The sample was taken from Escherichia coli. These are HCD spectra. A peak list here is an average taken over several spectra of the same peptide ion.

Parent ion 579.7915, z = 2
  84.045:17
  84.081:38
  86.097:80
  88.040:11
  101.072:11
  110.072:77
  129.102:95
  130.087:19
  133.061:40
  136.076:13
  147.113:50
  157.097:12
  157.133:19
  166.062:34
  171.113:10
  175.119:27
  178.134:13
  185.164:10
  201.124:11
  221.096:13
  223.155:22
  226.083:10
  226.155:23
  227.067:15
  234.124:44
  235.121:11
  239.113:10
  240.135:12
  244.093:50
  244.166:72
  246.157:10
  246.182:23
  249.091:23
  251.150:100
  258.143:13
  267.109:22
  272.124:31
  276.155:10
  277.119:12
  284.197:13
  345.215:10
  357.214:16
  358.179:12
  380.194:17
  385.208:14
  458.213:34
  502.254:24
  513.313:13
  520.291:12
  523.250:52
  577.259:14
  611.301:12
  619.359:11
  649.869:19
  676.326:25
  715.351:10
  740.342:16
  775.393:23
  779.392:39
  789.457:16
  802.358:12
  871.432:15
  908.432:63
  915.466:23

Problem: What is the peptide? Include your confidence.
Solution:
1) LHEC(+57.02)VTMLR (99%)

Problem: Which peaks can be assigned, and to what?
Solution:
  251.15 b_2
  86.10 imm L/I
  110.07 imm H
  908.43 y_7
  523.25 y_8²⁺
  779.39 y_6
  175.12 y_1
  223.16 a_2
  380.19 b_3
  84.05 imm E-H2O
  740.34 b_6
  520.29 y_4
  619.36 y_5

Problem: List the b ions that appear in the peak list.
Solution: b2, b3 and b6.

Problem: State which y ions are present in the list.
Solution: y1, y4, y5, y6, y7 and y8.

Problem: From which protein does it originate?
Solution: Uncharacterized HTH-type transcriptional regulator YfhH (yfhH, P37767), residues 122 to 130.